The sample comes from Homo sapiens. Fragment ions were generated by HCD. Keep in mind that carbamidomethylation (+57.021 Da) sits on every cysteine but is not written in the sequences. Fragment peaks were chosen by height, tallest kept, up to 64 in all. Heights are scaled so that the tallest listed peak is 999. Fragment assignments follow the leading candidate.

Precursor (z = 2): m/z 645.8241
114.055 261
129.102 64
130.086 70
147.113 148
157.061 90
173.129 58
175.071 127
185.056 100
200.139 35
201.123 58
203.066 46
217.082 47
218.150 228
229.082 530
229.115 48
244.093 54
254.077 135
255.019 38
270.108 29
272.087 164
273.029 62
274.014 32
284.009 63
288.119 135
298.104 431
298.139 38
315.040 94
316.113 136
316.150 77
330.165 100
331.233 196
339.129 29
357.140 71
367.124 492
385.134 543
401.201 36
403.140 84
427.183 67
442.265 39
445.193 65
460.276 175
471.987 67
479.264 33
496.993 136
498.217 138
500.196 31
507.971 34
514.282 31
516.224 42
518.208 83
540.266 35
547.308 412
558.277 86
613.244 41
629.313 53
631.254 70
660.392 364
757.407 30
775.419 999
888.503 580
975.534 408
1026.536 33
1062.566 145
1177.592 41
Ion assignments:
b1 114.055
y1-H2O 129.102
y1-NH3 130.086
y1 147.113
internal-SS-H2O 157.061
internal-SS 175.071
internal-DS-H2O 185.056
y2-H2O 200.139
y2-NH3 201.123
internal-DS 203.066
internal-SE 217.082
y2 218.150
b2 229.082
a3 288.119
b3-H2O 298.104
internal-SLD-H2O 298.139
b3 316.113
internal-SLD 316.150
internal-LSE 330.165
y3 331.233
b4-H2O 385.134
internal-SELA 401.201
y4-H2O 442.265
internal-DLSE 445.193
y4 460.276
y9-H2O^2 479.264
b5-H2O 498.217
b5 516.224
y5 547.308
b6-H2O 613.244
b6 631.254
y6 660.392
y7-H2O 757.407
y7 775.419
y8 888.503
y9 975.534
y10 1062.566
y11 1177.592
Interpretation: [+42.0106]-ADSSLDLSELAK - 0.99
Modifications: acetylation on the N-terminus
Error: -1.1 ppm
Backbone bonds with an ion: 11 of 11
Taxon: Homo sapiens
Measured neutral mass: 1289.634 Da